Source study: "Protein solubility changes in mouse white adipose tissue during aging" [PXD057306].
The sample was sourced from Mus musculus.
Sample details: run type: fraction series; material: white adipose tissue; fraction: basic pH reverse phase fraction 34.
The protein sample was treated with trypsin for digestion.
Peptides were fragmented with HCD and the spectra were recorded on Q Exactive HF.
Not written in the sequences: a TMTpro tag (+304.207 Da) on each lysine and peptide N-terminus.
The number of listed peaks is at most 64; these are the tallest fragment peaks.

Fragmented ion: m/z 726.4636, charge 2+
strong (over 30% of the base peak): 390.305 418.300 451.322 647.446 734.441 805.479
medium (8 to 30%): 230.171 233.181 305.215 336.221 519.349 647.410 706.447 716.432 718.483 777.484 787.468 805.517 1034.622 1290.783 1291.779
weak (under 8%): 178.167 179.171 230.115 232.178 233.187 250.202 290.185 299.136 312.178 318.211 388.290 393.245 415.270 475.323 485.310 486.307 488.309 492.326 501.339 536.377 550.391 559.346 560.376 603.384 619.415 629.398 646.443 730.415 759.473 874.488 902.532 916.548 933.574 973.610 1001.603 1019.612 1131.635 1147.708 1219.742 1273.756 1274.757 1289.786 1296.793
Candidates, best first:
- ITQSAPVK (99%)
Modifications: only the fixed ones; Precursor error: +8.4 ppm; Matched intensity: 72%; Bonds covered: 7 of 7; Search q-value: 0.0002; Source protein: Transcriptional coactivator YAP1 (Yap1, P46938); Location: 258-265; Organism: Mus musculus; Stretches of unproven order: none
Peak annotations:
- y1, 451.322
- y2, 550.391
- y3, 647.446
- y4, 718.483
- y5, 805.517
- y6, 933.574
- y7, 1034.622
- b1, 418.300
- b2, 519.349
- b3, 647.410
- b4, 734.441
- b5, 805.479
- b6, 902.532
- b7, 1001.603
- y6-17, 916.548
- b2-18, 501.339
- b3-18, 629.398
- b4-18, 716.432
- b5-18, 787.468
- a1, 390.305
- a3, 619.415
- a4, 706.447
- a5, 777.484
- a7, 973.610
- int(TQ), 230.115
- tag ion, 305.215